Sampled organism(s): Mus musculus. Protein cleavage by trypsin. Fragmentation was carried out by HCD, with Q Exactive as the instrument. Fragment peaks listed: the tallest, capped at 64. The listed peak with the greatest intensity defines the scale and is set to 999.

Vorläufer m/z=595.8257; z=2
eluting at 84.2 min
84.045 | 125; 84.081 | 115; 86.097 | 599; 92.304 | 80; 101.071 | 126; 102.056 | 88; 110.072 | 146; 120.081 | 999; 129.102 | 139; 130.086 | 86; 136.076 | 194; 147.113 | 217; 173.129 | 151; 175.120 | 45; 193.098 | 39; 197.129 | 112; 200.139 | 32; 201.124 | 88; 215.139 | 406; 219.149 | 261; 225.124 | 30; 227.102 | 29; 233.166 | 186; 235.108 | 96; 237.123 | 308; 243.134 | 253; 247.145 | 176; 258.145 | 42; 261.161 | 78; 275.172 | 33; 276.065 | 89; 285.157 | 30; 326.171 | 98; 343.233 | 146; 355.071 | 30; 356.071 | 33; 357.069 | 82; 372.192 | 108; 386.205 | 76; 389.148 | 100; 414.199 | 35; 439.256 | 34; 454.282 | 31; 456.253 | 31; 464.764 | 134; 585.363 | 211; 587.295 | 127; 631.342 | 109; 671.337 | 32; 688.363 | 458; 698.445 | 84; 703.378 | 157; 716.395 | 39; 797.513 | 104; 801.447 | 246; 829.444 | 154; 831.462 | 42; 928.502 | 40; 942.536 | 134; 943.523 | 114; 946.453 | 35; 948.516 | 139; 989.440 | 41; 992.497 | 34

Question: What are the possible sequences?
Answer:
- ELFLGNIEQK (confidence 99%)

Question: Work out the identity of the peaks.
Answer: 120.08 [imm F]; 86.10 [imm L/I]; 688.36 [y6]; 215.14 [a2]; 243.13 [b2]; 801.45 [y7]; 147.11 [y1]; 233.17 [int LF-CO]; 129.10 [y1-H2O]; 948.52 [y8]; 101.07 [imm Q]; 84.05 [imm E-H2O]; 84.08 [imm K-NH3]; 631.34 [y5]; 372.19 [b3-H2O]; 102.06 [a1]; 130.09 [y1-NH3]; 261.16 [int LF]; 386.21 [y3-H2O]; 258.15 [y2-NH3]; 414.20 [int GNIE]; 275.17 [y2]; 671.34 [y6-NH3]; 225.12 [b2-H2O]; 285.16 [int LGN]

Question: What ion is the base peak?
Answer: m/z 120.081 is labelled imm F, which refers to the immonium ion of phenylalanine.

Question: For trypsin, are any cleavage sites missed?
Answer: No missed cleavages.